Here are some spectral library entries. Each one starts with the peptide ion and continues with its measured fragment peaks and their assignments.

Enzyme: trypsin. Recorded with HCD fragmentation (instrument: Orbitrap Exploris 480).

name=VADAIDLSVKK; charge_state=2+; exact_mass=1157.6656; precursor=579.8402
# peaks
101.071  9
110.071  12
120.081  8
129.102  59 "y1-H2O"
130.086  12 "y1-NH3"
132.102  20
136.076  84
143.118  100 "a2"
147.113  29 "y1"
159.112  7
171.113  65 "b2"
175.119  11
181.097  6
186.123  8
187.071  9 "int. AD"
233.132  10
235.144  16
258.108  8 "int. ADA"
275.207  14 "y2"
286.140  39 "b3"
292.129  12
301.151  7
329.183  8 "a4"
333.182  8
357.177  21 "b4"
367.197  7
374.166  16
397.684  7
426.195  15
429.684  19
437.277  8 "y8^2"
449.680  7
458.193  37
461.307  11 "y4"
466.688  11
491.735  7
492.226  9
494.787  19 "y9^2"
500.738  7
515.256  11
522.767  9
526.242  7
530.307  31 "y10^2"
544.290  16
574.392  17 "y5"
585.296  10
689.420  53 "y6"
740.320  26
759.383  17
760.373  9
768.344  10
794.360  9
802.511  38
839.390  10
851.382  20
858.352  27
867.409  17
873.542  33 "y8"
899.484  11
915.380  81
964.466  7
988.567  98 "y9"
1028.466  13
1059.603  50 "y10"
$$$$
Estimated confidence: confident, 99%

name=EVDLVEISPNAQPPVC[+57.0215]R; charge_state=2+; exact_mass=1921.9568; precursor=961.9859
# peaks
115.393  3
125.063  4
125.175  3
175.119  4 "y1"
183.113  2
201.123  8 "a2"
211.107  4 "b2-H2O"
213.159  3 "int. LV"
229.118  14 "b2"
247.128  3
326.134  15 "b3-H2O"
328.186  11 "int. VDL"
335.149  7 "y2"
342.202  6 "int. LVE"
344.145  27 "b3"
358.161  4
411.223  8
412.218  2 "int. ISPN"
427.252  3 "int. VDLV"
429.234  14 "a4"
439.218  14 "b4-H2O"
457.229  44 "b4"
471.244  3
498.229  5
510.293  3
511.280  3
519.760  3 "y9^2"
526.247  2
528.305  6 "a5"
531.271  6 "y4"
538.286  9 "b5-H2O"
556.297  21 "b5"
568.265  3
570.312  5
586.271  10
611.300  7 "y5-NH3"
628.323  97 "y5"
640.321  3
657.344  5 "a6"
667.330  7 "b6-H2O"
685.340  27 "b6"
699.355  8
740.361  2
754.359  3
756.382  10 "y6"
770.430  2 "a7"
772.369  5
786.389  3
798.424  10 "b7"
827.419  4 "y7"
847.431  6
867.442  4 "b8-H2O"
885.456  7 "b8"
941.462  3 "y8"
945.445  3
1021.488  3 "y9-NH3"
1038.514  84 "y9"
1108.525  3 "y10-NH3"
1125.546  100 "y10"
1238.631  35 "y11"
1349.662  3 "y12-H2O"
1350.656  4 "y12-NH3"
1367.674  53 "y12"
1466.743  14 "y13"
$$$$
Estimated confidence: confident, 99%

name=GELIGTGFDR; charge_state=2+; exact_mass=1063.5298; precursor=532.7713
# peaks
101.071  6
120.081  26 "imm. F"
129.102  29
130.086  5
136.076  9
141.066  8
147.113  12
159.077  14 "a2"
159.093  5
159.113  18
169.097  9
169.134  8
173.128  47
175.119  19 "y1"
180.101  7
185.165  17
187.071  38 "b2"
187.106  7
187.144  24
196.145  6
197.128  22
199.180  16
201.123  22
207.113  10
214.154  7
215.139  18
218.150  5
272.161  13 "a3"
277.119  6
300.156  40 "b3"
310.213  8
375.236  5
426.219  13
490.724  8
494.237  10 "y4"
523.779  5
524.279  8
540.259  5
543.296  5
565.306  8
576.336  5
579.295  5
591.310  35
595.280  10 "y5"
634.292  9 "y6-H2O"
652.305  100 "y6"
674.346  15
680.325  15
738.344  31
739.394  9
760.450  5
765.388  40 "y7"
781.495  5
787.430  20
793.420  10
814.440  8
822.432  7
851.425  26
852.463  20
864.457  37
878.458  21
888.479  6
952.477  12
962.462  5
$$$$
Estimated confidence: confident, 99%

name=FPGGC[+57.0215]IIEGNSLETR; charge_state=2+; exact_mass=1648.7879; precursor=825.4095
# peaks
120.081  33 "imm. F"
129.102  11
136.076  12
169.134  23
175.119  16 "y1"
197.128  24
212.103  10 "int. PGG"
217.133  27 "a2"
226.155  8
233.165  21
235.144  9
245.128  17 "b2"
261.158  8
263.139  7
276.166  26 "y2"
302.150  9 "b3"
333.154  7
359.169  8 "b4"
360.192  18
372.133  18 "int. PGGC[+57.0215]"
405.209  7 "y3"
457.223  9
485.217  21 "int. PGGC[+57.0215]I"
519.201  12 "b5"
597.279  10
598.301  14 "int. PGGC[+57.0215]II"
604.290  18 "a6"
605.310  11
632.285  19 "b6"
653.344  17
654.368  8
654.890  23
663.346  10
695.345  50
711.440  8
717.379  8 "a7"
719.376  7
727.346  8
745.372  13 "b7"
751.868  100 "y14^2"
776.390  56 "y7"
807.373  8
808.374  13
816.390  8 "parent-H2O^2"
816.896  17
817.401  21
852.534  9
853.534  13
874.412  9 "b8"
905.432  73 "y8"
931.430  21 "b9"
954.595  7
1018.516  81 "y9"
1030.500  13
1042.573  21
1083.629  7
1103.552  12
1131.599  29 "y10"
1179.624  7
1193.563  20
1291.627  15 "y11"
1348.652  14 "y12"
1389.680  13
1405.676  47 "y13"
$$$$
Estimated confidence: fairly confident, 90%

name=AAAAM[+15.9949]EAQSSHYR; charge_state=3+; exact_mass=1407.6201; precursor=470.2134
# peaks
101.071  7 "imm. Q"
115.086  100 "a2"
129.102  7
133.918  5
138.055  12
143.081  95 "b2"
155.081  4
169.097  17
173.092  5
175.119  9 "y1"
202.054  10
214.119  24 "b3"
219.080  12 "int. AM[+15.9949]"
277.083  8
284.124  5
287.875  4
290.115  9 "int. AAM[+15.9949]"
310.689  5
313.128  5
338.184  13 "y2"
348.122  12 "int. AM[+15.9949]E"
354.165  5
354.499  5
375.503  5
375.834  6
377.843  9
380.179  5 "y6-H2O^2"
381.174  5
399.178  9 "y10^3"
399.512  10 "y10^3 iso1"
401.524  10
401.853  6
419.155  6
422.856  7 "y11^3"
424.705  12 "y7^2"
425.205  14
475.242  9 "y3"
480.221  16 "y8-H2O^2"
489.224  15 "y8^2"
525.952  4
530.749  13
531.243  5
544.733  8
545.243  6 "y4-NH3"
556.507  5
557.746  4
562.275  12 "y4"
562.742  40 "y9^2"
566.258  24
589.748  5 "y10-NH3^2"
598.257  27 "y10^2"
598.768  15
601.783  17 "y11-CH4SO^2"
633.781  29 "y11^2"
649.305  36 "y5"
658.105  5
669.795  6
777.362  30 "y6"
848.402  29 "y7"
960.430  6 "y8-NH3"
977.445  31 "y8"
1204.115  5
1316.420  5
1442.251  5
$$$$
Estimated confidence: confident, 99%